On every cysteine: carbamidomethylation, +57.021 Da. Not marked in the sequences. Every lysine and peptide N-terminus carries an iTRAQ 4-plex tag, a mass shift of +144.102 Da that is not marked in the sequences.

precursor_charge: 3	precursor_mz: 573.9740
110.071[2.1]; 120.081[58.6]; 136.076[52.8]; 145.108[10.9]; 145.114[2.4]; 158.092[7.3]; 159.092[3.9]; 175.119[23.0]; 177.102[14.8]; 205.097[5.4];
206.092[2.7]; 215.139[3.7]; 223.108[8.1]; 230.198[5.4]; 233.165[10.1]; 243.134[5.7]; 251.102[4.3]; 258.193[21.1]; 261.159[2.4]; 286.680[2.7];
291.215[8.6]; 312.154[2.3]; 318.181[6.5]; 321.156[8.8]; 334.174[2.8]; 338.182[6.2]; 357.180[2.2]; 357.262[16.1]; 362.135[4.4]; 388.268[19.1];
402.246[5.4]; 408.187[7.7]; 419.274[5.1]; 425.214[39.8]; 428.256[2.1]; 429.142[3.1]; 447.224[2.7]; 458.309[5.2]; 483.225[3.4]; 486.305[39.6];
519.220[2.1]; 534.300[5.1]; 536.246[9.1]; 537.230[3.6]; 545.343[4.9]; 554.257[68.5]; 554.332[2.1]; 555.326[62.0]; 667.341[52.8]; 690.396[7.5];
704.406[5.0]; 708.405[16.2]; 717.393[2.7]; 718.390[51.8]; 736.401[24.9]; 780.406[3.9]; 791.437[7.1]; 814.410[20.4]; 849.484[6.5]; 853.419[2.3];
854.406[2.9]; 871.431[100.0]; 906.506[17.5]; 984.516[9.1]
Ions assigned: 175.119 = y1 +R, 338.182 = y2 +Y, 425.214 = y3 +S, 554.257 = y4 +E, 667.341 = y5 +I, 334.174 = y5^2+, 814.410 = y6 +F, 871.431 = y7 +G, 984.516 = y8 +I, 258.193 = b1 +I, 357.262 = b2 +V, 486.305 = b3 +E, 736.401 = b5 +SY, 849.484 = b6 +I, 906.506 = b7 +G, 158.092 = y1-NH3, 321.156 = y2-NH3, 408.187 = y3-NH3, 536.246 = y4-H2O, 537.230 = y4-NH3, 853.419 = y7-H2O, 854.406 = y7-NH3, 555.326 = b4-H2O, 718.390 = b5-H2O, 230.198 = a1, 458.309 = a3, 708.405 = a5, 177.102 = int. GF-CO, 205.097 = int. GF, 215.139 = int. IE-CO, 223.108 = int. SY-CO, 233.165 = int. FI-CO, 243.134 = int. IE, 251.102 = int. SY, 261.159 = int. FI, 318.181 = int. IGF, 447.224 = int. GFIE, 120.081 = imm F, 136.076 = imm Y, 145.108 = cleaved tag
Likeliest peptide: IVESYIGFIESYR (high)
Chemical formula: C78[13C]3H122N17[15N]O23
Error: +0.0 ppm
Explained intensity: 88%
Bonds covered: 11 of 12
Neutral mass: 1718.900 Da
Peptide ends: one end was not made by the enzyme

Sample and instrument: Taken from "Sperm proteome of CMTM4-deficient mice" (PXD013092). Source organism: Mus musculus. Conditions of this sample: material: sperm; itraq mix: Cmtm4 knockout and wild type. Proteolysis: trypsin. MS used: Q Exactive.